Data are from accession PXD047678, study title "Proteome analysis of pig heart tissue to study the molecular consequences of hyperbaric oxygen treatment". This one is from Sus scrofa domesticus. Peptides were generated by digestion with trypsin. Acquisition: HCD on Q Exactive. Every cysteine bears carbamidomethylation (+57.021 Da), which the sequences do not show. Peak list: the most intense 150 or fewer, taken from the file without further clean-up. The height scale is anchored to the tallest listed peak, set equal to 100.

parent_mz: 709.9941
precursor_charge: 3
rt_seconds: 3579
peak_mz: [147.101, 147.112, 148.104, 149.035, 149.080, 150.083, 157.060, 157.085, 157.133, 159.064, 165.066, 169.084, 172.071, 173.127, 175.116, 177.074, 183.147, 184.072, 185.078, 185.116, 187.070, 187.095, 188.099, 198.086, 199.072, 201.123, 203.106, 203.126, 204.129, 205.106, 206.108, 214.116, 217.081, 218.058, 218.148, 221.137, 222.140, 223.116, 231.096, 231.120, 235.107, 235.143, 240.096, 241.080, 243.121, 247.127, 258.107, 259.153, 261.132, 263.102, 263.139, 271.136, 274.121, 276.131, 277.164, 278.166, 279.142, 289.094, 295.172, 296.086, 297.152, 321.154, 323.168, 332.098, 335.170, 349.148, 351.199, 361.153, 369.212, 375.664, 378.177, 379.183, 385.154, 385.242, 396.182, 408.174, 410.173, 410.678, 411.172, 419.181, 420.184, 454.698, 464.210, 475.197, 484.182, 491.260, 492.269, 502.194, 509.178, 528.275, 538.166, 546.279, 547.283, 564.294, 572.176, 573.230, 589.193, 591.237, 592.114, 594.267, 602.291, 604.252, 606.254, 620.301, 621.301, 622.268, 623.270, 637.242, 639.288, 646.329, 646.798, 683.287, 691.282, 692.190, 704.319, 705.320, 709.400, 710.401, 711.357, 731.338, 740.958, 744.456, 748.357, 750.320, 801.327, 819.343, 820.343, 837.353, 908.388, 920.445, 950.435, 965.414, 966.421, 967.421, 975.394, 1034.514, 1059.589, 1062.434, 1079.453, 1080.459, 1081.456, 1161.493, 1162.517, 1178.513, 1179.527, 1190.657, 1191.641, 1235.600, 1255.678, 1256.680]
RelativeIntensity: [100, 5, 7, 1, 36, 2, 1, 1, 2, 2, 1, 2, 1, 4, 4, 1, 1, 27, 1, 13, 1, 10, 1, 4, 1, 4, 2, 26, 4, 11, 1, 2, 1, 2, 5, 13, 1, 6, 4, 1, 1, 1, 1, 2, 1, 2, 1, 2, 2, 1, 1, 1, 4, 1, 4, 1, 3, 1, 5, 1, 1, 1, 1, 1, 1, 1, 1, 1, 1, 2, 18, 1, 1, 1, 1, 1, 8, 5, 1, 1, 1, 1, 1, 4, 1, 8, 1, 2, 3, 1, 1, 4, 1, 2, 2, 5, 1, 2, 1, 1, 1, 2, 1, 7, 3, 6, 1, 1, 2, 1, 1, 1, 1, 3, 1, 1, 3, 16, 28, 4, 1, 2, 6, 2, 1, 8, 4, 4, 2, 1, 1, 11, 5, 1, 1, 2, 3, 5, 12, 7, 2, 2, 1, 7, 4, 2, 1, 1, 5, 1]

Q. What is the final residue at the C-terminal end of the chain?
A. Lysine (K)

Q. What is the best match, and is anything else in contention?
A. {"LCGSGFQSIVNGCQEICAK": "99%"}

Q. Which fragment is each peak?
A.
ion	m/z
y3	378.177
y9	1079.453
y8	965.414
y4	491.260
b8-18	819.343
y10	1178.513
y5	620.301
y9 iso1	1080.459
y6	748.357
b6	622.268
y1	147.112
y8 iso1	966.421
y9-17	1062.434
y2	218.148
b8	837.353
b8-18 iso1	820.343
b2	274.121
y6-17	731.338
b5	475.197
y2-17	201.123
y5 iso1	621.301
y7	908.388
b6-18	604.252
y10-17	1161.493
b7	750.320
y9 iso2	1081.456
b6 iso1	623.270
y7(2+)	454.698
y3 iso1	379.183
b9	950.435
int SGFQ	420.184
int GSGF	349.148
y5-18	602.291
int VNG	271.136
a6	594.267
precursor-17(3+)	704.319
y8 iso2	967.421
int NGC	332.098
y3-17	361.153